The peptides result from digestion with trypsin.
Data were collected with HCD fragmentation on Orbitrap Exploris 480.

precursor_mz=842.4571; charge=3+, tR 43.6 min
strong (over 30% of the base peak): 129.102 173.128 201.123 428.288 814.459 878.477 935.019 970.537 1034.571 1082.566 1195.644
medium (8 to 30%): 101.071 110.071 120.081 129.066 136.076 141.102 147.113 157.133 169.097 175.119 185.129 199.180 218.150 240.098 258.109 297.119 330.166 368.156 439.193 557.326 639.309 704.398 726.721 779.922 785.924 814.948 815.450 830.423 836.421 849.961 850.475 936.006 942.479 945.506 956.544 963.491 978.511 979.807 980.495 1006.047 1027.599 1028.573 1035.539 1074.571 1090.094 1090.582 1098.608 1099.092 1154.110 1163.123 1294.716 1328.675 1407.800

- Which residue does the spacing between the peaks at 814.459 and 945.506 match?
  The residue mass of methionine (M) is 131.040, which matches the gap of 131.047.

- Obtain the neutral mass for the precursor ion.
  In daltons, 2524.349, from (m/z − 1.00728) × 3.

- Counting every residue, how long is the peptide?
  Length: 25 residues.

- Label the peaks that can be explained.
    147.113 y1 +K
  218.150 y2 +A
  428.288 y4 +PL
  557.326 y5 +E
  814.459 y8 +GTV
  945.506 y9 +M
  1082.566 y10 +H
  1195.644 y11 +L
  1294.716 y12 +V
  1407.800 y13 +I
  704.398 y13 2+
  785.924 y14 2+ +Y
  849.961 y16 2+ +AG
  878.477 y17 2+ +G
  935.019 y18 2+ +L
  970.537 y19 2+ +A
  1006.047 y20 2+ +A
  1034.571 y21 2+ +G
  1098.608 y22 2+ +Q
  1163.123 y23 2+ +E
  201.123 b2 +SI
  330.166 b3 +E
  129.102 y1-H2O
  1090.094 y22-NH3 2+
  1154.110 y23-H2O 2+
  639.309 b7-H2O
  173.128 a2
  129.066 int GA
  157.133 int AL-CO
  185.129 int AL
  240.098 int EQ-H2O
  258.109 int EQ
  101.071 Imm-Q
  110.071 Imm-H
  136.076 Imm-Y

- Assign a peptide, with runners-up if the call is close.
  SIEQGAALGAGYIVLHMGTVEPLAK
Reliability: 99%
Not ruled out: none

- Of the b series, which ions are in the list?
  b2 and b3.

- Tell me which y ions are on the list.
  y1, y2, y4, y5, y8, y9, y10, y11, y12, y13, y14, y16, y17, y18, y19, y20, y21, y22 and y23.